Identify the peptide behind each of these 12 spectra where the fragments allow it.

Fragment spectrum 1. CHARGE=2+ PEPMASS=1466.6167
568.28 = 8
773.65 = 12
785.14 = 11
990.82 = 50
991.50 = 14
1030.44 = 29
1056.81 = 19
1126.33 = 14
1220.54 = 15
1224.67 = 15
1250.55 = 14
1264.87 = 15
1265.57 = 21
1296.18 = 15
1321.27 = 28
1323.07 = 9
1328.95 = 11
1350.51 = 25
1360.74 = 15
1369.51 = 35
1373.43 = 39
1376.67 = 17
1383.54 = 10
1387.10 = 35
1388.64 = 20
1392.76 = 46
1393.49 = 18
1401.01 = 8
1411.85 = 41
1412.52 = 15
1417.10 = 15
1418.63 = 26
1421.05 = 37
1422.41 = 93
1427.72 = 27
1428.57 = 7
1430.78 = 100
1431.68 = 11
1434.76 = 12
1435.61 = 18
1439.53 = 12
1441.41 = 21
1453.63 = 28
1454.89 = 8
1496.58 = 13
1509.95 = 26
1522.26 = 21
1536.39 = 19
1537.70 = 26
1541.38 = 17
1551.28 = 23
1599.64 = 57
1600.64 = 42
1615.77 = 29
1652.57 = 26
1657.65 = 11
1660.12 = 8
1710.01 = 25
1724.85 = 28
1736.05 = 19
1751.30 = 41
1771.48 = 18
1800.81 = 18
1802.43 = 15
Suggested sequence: none found

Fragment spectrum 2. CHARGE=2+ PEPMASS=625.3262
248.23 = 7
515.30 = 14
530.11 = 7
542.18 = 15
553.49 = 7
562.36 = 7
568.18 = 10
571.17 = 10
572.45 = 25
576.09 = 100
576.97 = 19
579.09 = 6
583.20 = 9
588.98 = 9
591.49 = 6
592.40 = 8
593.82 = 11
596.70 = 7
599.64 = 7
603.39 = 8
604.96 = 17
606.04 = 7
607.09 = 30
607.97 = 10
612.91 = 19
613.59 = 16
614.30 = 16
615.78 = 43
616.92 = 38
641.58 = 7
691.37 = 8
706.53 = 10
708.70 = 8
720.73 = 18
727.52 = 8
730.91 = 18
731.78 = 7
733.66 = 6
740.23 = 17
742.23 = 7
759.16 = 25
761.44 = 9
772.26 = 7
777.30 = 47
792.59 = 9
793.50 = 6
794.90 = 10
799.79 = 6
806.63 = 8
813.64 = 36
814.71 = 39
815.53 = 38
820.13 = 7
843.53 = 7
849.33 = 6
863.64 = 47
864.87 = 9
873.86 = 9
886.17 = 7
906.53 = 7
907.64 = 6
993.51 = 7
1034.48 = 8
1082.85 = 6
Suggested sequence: no confident match

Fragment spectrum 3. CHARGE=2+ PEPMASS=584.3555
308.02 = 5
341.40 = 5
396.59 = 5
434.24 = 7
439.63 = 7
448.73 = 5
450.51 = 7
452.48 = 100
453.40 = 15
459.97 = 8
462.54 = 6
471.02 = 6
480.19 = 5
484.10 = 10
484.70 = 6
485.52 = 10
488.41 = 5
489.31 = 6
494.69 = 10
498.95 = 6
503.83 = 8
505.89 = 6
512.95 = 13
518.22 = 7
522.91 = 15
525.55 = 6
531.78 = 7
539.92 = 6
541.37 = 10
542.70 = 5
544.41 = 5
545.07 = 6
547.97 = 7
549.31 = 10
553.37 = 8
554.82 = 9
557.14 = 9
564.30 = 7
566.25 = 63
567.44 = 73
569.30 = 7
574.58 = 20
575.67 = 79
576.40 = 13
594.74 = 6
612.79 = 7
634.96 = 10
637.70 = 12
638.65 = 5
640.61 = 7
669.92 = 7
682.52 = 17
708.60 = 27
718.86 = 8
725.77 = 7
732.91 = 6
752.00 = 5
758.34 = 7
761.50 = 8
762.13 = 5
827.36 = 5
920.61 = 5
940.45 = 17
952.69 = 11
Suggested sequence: no confident match

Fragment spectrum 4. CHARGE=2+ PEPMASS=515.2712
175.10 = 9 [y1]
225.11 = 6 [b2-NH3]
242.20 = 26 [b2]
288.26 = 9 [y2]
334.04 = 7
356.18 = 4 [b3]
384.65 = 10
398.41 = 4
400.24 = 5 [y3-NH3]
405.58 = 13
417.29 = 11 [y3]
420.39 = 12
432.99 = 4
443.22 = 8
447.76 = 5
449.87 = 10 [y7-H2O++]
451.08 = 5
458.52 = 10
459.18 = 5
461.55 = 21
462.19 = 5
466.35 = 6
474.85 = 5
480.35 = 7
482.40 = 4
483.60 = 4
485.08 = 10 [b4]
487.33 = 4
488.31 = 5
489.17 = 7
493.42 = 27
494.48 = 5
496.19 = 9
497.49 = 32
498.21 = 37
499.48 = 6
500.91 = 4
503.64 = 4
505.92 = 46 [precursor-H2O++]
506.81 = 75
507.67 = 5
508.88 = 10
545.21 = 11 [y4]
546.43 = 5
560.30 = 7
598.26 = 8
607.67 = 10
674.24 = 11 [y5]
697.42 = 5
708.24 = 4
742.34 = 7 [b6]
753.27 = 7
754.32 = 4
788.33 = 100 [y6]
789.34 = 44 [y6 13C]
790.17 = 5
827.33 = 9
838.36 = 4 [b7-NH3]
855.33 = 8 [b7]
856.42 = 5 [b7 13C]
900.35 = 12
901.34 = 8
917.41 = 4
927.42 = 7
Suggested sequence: IQNEQEIR
Est. probability: 95%
Competing matches: none found
Modifications: none; Error: +2.7 ppm; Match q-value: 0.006; Source protein: threonine--tRNA ligase (KP509_13G009700, A0A8T2TF66); Residues: 90-97

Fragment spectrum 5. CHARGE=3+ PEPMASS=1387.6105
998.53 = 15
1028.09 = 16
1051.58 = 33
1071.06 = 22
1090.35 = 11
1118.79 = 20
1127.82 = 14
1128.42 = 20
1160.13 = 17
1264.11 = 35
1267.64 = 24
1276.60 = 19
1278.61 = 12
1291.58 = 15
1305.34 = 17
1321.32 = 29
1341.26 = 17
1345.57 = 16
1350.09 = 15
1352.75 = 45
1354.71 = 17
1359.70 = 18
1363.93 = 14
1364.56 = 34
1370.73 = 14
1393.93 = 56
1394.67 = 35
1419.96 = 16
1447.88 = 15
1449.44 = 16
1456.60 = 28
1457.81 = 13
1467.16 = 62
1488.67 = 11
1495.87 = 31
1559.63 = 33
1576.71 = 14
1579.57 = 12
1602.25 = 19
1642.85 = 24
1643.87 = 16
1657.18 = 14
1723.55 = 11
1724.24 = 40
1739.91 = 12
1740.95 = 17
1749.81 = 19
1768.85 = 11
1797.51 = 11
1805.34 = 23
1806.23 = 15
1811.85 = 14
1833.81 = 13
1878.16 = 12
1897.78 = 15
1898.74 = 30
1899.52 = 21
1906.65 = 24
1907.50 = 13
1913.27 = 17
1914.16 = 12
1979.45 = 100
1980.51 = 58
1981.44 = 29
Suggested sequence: no reliable match

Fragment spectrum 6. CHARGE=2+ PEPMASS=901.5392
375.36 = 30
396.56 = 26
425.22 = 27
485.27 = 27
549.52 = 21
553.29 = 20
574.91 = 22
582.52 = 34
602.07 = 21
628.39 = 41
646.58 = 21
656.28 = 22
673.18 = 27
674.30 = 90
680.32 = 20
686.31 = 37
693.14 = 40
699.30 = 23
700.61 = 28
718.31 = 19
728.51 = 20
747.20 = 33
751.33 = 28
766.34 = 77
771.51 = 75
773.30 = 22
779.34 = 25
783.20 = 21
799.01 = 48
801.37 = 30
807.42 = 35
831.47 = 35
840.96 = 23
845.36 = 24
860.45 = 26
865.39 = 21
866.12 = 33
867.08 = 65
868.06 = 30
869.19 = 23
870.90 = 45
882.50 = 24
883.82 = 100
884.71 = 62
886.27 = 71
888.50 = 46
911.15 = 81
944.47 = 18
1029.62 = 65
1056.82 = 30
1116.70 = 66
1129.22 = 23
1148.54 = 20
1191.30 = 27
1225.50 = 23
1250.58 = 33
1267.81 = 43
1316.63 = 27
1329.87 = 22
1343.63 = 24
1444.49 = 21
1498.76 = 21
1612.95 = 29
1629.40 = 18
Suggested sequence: no confident match

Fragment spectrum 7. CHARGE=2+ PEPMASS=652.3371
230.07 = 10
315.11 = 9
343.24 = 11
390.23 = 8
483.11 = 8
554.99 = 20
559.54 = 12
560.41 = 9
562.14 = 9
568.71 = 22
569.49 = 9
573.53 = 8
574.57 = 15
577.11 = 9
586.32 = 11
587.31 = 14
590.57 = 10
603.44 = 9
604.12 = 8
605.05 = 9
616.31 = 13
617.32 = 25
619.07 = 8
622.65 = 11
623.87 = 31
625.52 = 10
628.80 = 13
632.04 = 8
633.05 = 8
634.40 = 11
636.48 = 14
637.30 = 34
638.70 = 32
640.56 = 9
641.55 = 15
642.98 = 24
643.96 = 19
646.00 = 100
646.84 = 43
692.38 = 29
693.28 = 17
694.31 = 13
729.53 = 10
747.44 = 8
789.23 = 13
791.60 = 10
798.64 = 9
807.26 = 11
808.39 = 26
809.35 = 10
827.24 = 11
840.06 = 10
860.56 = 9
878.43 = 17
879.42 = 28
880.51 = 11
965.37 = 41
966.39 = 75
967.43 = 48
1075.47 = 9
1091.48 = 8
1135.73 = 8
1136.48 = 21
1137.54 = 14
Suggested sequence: no peptide assigned

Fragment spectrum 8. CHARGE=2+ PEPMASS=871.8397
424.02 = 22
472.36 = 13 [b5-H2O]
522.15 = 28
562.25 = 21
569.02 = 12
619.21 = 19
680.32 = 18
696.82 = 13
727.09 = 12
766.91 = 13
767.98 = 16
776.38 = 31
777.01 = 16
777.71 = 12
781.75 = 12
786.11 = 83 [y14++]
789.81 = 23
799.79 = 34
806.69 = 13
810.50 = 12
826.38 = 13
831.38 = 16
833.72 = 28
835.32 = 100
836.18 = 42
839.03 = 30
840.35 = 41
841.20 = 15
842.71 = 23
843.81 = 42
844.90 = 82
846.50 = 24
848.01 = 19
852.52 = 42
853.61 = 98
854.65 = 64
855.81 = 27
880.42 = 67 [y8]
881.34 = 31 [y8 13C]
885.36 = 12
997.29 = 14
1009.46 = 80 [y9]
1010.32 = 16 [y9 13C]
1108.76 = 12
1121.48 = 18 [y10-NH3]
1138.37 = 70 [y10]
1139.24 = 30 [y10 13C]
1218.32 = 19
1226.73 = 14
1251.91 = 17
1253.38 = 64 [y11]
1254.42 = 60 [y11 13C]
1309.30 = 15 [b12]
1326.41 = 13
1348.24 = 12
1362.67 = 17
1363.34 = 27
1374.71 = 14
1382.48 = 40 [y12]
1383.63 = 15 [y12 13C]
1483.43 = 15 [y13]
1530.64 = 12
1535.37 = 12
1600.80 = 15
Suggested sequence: TASTEDEESDEDAESK
Est. probability: 99%
Competing matches: none found
Modifications: none; Error: -0.1 ppm; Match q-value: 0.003; Source protein: Endoplasmin homolog (KP509_32G055000, A0A8T2QTH4); Residues: 304-319

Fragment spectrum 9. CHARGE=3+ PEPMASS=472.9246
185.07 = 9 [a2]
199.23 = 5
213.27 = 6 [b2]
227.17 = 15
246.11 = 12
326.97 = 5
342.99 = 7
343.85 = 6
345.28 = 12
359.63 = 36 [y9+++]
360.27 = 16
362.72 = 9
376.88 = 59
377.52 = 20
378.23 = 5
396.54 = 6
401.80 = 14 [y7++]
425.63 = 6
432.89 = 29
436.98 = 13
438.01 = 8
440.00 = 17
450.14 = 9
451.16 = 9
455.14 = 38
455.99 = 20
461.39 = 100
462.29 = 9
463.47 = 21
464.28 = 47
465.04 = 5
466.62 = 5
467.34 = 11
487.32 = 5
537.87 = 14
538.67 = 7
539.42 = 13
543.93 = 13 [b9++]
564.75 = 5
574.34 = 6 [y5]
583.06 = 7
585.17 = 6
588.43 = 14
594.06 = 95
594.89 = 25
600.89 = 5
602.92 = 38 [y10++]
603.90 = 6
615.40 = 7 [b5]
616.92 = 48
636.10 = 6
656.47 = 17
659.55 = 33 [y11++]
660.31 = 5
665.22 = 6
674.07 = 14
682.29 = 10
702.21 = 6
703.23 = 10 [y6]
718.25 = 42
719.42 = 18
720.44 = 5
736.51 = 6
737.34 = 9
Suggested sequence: VIQHHVENELAK
Est. probability: 55%
Competing matches: other, probability 45%

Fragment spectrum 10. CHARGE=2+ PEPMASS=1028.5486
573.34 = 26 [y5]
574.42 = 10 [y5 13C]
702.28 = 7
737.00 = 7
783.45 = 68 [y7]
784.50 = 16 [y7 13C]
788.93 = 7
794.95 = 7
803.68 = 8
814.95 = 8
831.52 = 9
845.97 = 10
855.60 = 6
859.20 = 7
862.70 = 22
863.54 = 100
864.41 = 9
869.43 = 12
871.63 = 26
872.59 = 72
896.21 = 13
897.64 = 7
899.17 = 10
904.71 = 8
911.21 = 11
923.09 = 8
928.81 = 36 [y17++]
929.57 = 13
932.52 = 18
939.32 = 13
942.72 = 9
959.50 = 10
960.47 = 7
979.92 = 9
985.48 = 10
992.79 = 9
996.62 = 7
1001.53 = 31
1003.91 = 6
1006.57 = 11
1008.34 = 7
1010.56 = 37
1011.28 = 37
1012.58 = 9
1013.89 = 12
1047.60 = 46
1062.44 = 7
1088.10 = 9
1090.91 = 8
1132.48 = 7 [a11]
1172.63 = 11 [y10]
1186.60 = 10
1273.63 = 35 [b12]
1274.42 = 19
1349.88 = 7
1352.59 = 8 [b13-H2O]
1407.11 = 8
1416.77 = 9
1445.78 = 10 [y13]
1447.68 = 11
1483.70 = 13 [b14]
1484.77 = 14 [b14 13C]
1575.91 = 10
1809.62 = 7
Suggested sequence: TVLPAEASDFEIPIPSIEK
Est. probability: 65%
Competing matches: other, probability 35%

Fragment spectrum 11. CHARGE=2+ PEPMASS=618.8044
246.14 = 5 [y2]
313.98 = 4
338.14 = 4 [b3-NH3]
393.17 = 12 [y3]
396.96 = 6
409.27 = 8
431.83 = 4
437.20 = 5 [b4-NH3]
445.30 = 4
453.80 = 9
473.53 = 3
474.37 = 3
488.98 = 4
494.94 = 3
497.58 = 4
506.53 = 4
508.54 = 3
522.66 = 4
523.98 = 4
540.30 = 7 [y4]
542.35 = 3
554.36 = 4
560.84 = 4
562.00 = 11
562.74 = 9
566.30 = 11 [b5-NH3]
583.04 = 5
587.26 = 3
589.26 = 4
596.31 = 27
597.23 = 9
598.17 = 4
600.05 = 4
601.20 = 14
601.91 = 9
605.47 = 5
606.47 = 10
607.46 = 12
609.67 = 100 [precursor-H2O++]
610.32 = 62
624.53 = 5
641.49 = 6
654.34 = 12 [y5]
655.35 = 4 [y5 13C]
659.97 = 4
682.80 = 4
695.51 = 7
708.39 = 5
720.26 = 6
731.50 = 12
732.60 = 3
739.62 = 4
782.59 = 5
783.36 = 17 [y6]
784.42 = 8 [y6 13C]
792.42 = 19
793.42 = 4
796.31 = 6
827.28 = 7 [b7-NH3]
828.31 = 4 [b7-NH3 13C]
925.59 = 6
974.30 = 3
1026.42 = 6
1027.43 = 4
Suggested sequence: QPEVENFFAR
Est. probability: 95%
Competing matches: none found
Modifications: none; Error: +0.6 ppm; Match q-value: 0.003; Source protein: Aldehyde dehydrogenase domain-containing protein (KP509_16G073500, A0A8T2T3J9); Residues: 122-131

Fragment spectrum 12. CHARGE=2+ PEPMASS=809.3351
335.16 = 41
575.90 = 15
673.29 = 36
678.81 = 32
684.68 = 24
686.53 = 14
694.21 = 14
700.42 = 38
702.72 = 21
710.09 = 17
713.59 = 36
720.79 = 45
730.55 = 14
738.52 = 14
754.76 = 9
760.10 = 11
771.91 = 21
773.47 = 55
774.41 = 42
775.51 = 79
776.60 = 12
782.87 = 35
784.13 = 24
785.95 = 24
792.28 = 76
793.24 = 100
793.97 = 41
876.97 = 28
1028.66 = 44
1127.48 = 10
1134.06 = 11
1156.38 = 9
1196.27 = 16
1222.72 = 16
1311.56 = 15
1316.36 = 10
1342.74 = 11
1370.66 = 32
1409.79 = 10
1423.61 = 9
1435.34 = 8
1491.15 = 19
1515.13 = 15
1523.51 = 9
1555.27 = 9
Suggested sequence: unknown

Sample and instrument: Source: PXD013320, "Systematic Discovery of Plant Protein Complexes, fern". Sample source (organism): Ceratopteris richardii. Digest: trypsin. Measurements were performed with Orbitrap Fusion as the instrument. Fragments were measured at unit resolution, so match them within 0.5 m/z.